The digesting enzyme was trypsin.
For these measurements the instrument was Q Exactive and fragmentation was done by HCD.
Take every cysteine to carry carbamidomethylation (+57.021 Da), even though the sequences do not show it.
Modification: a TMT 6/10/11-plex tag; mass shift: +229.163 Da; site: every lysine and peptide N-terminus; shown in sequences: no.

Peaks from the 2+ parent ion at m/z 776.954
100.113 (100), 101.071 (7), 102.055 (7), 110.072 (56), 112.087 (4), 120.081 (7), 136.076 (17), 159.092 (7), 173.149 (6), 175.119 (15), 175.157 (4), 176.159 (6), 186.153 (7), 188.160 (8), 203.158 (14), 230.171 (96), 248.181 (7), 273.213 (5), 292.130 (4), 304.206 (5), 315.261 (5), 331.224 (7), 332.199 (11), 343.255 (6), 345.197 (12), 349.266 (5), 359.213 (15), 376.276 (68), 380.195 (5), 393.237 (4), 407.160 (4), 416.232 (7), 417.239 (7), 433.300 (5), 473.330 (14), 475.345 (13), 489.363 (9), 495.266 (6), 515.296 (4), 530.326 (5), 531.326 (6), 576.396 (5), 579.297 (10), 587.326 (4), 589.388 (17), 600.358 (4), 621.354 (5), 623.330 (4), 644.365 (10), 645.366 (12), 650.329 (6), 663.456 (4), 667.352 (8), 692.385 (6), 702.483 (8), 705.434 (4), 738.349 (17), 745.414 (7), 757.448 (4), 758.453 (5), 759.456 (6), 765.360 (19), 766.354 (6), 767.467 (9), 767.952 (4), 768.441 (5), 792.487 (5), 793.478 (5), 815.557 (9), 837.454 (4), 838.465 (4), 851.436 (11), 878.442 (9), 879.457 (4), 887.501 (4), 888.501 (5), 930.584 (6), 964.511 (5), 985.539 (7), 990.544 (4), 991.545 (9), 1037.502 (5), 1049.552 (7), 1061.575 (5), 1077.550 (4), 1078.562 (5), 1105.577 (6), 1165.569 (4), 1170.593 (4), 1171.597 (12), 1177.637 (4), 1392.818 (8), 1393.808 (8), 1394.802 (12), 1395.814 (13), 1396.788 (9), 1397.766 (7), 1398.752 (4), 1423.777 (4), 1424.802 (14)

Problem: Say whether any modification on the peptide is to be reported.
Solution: No.

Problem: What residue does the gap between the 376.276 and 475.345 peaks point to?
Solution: Measured gap 99.069 versus residue mass 99.068: a match to valine (V).

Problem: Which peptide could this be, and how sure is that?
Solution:
1. THYGYINVK (90%)

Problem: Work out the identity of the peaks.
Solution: [(376.276, "y1"), (475.345, "y2"), (589.388, "y3"), (702.483, "y4"), (331.224, "b1"), (851.436, "b5"), (964.511, "b6"), (1078.562, "b7"), (1177.637, "b8"), (767.952, "parent-H2O++"), (768.441, "parent-NH3++"), (110.072, "imm H"), (136.076, "imm Y"), (230.171, "intact tag")]

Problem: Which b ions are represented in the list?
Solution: b1, b5, b6, b7 and b8.